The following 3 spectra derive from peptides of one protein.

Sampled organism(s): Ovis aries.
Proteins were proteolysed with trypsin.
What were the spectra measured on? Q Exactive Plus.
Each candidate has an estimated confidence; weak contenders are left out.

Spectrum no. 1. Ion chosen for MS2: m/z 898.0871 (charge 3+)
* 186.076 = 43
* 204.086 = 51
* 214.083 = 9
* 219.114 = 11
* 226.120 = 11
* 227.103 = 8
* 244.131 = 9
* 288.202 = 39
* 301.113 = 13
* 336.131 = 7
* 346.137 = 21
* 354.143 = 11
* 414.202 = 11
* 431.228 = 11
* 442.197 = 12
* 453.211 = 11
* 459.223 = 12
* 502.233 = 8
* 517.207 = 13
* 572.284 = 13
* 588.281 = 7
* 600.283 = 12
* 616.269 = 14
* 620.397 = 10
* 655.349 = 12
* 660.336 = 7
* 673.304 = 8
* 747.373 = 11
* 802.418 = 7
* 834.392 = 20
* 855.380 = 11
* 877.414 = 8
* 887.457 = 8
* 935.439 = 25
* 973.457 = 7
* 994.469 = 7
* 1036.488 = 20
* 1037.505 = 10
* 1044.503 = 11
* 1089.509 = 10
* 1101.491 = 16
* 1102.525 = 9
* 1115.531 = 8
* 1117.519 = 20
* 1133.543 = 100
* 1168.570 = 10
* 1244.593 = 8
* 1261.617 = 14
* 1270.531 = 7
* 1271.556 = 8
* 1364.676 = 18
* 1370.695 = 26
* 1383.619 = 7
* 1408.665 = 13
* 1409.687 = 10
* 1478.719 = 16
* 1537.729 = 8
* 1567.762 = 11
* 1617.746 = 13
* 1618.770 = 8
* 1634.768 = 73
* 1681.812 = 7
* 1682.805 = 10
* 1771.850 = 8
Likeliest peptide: SSGNIFVSEHPEFQPTTSSNEEIR, 99%
Fragment assignments: [(1133.54, "y(10)"), (1634.77, "y(14)"), (288.20, "y(2)"), (935.44, "y(8)"), (346.14, "b(4)"), (1117.52, "y(19) 2+"), (1036.49, "y(9)"), (834.39, "y(7)"), (1261.62, "y(11)"), (1408.67, "y(12)"), (1617.75, "y(14)-NH3"), (459.22, "b(5)"), (442.20, "b(5)-NH3"), (747.37, "y(6)"), (354.14, "internal SEH"), (431.23, "a(5)"), (226.12, "internal QP"), (453.21, "internal VSEH"), (214.08, "b(3)-H2O"), (877.41, "y(15)-H2O 2+"), (1537.73, "y(13)"), (502.23, "internal PEFQ"), (1115.53, "y(10)-H2O"), (1244.59, "y(11)-NH3"), (1771.85, "y(15)"), (227.10, "internal PE"), (660.34, "y(5)"), (588.28, "b(6)-H2O"), (994.47, "y(17) 2+"), (973.46, "b(18) 2+"), (336.13, "internal SEH-H2O")]

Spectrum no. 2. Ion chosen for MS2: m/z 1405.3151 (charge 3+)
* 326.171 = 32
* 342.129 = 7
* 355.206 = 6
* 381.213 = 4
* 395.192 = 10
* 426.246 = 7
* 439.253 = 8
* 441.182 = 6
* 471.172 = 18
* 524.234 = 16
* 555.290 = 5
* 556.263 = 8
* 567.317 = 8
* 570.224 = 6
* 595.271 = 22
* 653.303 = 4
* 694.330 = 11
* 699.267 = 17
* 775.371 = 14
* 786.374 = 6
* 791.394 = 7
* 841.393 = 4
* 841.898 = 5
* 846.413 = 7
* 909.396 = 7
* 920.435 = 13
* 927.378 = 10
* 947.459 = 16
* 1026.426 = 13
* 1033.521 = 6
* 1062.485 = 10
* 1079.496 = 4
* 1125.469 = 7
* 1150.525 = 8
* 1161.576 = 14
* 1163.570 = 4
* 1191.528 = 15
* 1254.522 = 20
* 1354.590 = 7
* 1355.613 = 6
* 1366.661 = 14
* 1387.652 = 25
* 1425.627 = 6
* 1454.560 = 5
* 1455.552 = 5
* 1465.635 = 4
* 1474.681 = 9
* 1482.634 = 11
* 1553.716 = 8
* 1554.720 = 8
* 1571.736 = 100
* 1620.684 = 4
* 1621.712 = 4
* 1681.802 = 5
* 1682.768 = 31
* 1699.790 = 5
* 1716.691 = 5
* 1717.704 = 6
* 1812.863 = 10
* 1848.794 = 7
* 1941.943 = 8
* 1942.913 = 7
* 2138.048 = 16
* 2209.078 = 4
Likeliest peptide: VEPMPDEEPLSEEPPAEEAPVEIQPSPVEDTAGYEAHAK, 99%
Fragment assignments: [(1571.74, "y(15)"), (326.17, "b(3)"), (1682.77, "y(16)-NH3"), (1387.65, "y(13)"), (595.27, "internal PPAEEA"), (471.17, "internal PDEE"), (699.27, "internal PMPDEE"), (2138.05, "y(20)"), (947.46, "y(9)"), (524.23, "internal PPAEE"), (1191.53, "y(11)"), (1366.66, "y(26) 2+"), (775.37, "y(7)"), (694.33, "y(13) 2+"), (1482.63, "b(13)"), (1062.49, "y(10)"), (395.19, "internal EPPA"), (927.38, "b(8)"), (1812.86, "y(17)"), (1474.68, "y(14)"), (1554.72, "y(15)-NH3"), (567.32, "internal PVEIQ"), (439.25, "internal PVEI"), (556.26, "internal PLSEE"), (1553.72, "y(15)-H2O"), (846.41, "y(8)"), (342.13, "internal PDE"), (426.25, "y(4)"), (786.37, "y(15) 2+"), (570.22, "internal PMPDE"), (355.21, "y(3)"), (441.18, "internal PMPD"), (841.90, "y(16)-H2O 2+ M+1"), (555.29, "y(5)"), (1699.79, "y(16)"), (381.21, "internal PSPV"), (841.39, "y(16)-H2O 2+"), (2209.08, "y(21)")]

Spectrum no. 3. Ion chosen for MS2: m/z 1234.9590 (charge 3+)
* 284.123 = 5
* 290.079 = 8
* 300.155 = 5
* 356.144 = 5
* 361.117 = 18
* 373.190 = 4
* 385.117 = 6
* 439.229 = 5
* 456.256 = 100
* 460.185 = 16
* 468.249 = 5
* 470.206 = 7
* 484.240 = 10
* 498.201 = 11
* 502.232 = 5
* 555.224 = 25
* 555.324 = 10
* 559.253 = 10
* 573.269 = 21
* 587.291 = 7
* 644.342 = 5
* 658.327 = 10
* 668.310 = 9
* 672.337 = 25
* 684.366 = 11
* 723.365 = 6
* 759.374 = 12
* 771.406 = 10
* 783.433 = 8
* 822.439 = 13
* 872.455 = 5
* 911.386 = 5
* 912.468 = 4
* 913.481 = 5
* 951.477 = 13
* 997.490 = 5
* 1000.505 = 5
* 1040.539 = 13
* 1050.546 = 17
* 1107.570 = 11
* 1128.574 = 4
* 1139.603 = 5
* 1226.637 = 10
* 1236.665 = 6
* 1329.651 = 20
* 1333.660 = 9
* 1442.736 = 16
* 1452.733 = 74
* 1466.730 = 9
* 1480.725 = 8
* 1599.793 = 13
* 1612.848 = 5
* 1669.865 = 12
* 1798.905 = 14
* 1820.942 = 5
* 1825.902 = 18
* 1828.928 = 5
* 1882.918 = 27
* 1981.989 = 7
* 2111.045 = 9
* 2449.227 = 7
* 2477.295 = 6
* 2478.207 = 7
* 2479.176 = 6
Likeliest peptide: LVC(+57.02)EAVVPEEKPAAVEVGPEFPESVQEVEVPPSR, 99%
Fragment assignments: [(456.26, "y(4)"), (1452.73, "y(13)"), (1882.92, "y(17)"), (672.34, "b(6)"), (573.27, "b(5)"), (361.12, "internal C(+57.02)EA"), (1825.90, "y(16)"), (460.19, "internal VC(+57.02)EA"), (1040.54, "y(9)"), (1599.79, "y(14)"), (684.37, "y(6)"), (771.41, "b(7)"), (484.24, "internal PEEK"), (1226.64, "y(11)"), (555.32, "y(5)"), (1466.73, "y(27) 2+"), (290.08, "internal C(+57.02)E"), (783.43, "y(7)"), (2449.23, "y(23)"), (1981.99, "y(18)"), (644.34, "a(6)"), (439.23, "y(4)-NH3"), (284.12, "internal GPE"), (1139.60, "y(10)"), (1820.94, "b(17)"), (300.16, "internal EAV"), (356.14, "internal PEE"), (502.23, "b(4)"), (373.19, "b(3)")]

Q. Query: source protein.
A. TAFII28-like protein domain-containing protein (JEQ12_007955, A0A836CTE0).

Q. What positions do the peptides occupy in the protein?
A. LVCEAVVPEEKPAAVEVGPEFPESVQEVEVPPSR (110-143), SSGNIFVSEHPEFQPTTSSNEEIR (208-231), VEPMPDEEPLSEEPPAEEAPVEIQPSPVEDTAGYEAHAK (319-357).

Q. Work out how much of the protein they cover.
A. They cover 17% of the protein, 97 of its 571 residues.